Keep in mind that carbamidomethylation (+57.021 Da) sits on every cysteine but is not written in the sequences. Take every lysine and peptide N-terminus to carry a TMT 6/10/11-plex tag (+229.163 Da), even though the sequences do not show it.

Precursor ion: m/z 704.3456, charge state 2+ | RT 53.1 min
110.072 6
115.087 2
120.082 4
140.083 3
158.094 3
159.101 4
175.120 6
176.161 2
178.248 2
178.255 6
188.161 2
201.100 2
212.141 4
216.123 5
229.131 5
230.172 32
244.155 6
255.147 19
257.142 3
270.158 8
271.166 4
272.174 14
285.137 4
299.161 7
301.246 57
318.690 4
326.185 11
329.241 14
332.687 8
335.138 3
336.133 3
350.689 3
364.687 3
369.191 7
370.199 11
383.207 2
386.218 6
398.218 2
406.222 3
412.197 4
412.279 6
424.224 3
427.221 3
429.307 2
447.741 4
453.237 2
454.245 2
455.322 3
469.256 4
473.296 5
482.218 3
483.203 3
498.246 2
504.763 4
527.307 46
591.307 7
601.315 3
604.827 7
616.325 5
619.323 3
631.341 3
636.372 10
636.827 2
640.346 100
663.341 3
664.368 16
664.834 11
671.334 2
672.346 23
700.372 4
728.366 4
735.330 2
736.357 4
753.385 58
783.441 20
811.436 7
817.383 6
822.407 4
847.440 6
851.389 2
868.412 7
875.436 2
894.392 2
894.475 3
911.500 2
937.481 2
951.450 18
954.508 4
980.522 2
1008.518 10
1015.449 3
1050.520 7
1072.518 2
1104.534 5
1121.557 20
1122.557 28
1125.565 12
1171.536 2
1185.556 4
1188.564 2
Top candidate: VM(+15.99)DHFM(+15.99)NPR
Match confidence: 99%
Monoisotopic mass: 1406.6638 Da | Precursor mass error: +9.1 ppm | Explained intensity: 45% | Bond coverage: 7 of 8 | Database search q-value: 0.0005 | Source protein: FeS cluster assembly scaffold protein NifU (Dhaf_3580, B8FQR0) | Protein positions: 6-14 | Taxon: Desulfitobacterium hafniense | Order not shown by the fragments: M2-D3
Annotated peaks:
ion	m/z
H immonium	110.072
F immonium	120.082
y1-NH3	158.094
y1	175.120
whole tag	230.172
y2-NH3	255.147
y2	272.174
a1	301.246
b1	329.241
b4²⁺	364.687
y3-NH3	369.191
y3	386.218
b2-CH4SO	412.279
y4-CH4SO	469.256
b3-CH4SO	527.307
b3	591.307
y5-CH4SO	616.325
b4-CH4SO	664.368
parent-CH4SO²⁺	672.346
a4	700.372
b4	728.366
y6-CH4SO	753.385
b5-CH4SO	811.436
y6	817.383
a5	847.440
y7-CH4SO	868.412
b5	875.436
y8-CH4SO	1015.449
b7-CH4SO	1072.518

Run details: Material from Desulfitobacterium hafniense DCB-2 was analysed. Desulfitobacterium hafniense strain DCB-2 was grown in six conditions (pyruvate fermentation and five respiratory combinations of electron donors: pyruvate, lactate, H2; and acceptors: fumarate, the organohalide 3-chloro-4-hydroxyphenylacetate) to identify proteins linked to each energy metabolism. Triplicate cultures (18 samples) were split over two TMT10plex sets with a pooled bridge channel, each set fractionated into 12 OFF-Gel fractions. Cell pellets sonicated, SDS-solubilised, FASP digestion with Lys-C/trypsin, TMT10plex labelling, pooled, OFF-Gel fractionation into 12 fractions; nano RP C18 LC on Orbitrap Fusion Lumos, top-speed DDA with HCD. Sample conditions: strain: DCB-2; material: cells; extract: OFF-Gel peptide fraction; fraction: 09. Proteins were subjected to digestion with trypsin. Note that the data were acquired on Orbitrap Fusion Lumos with HCD fragmentation.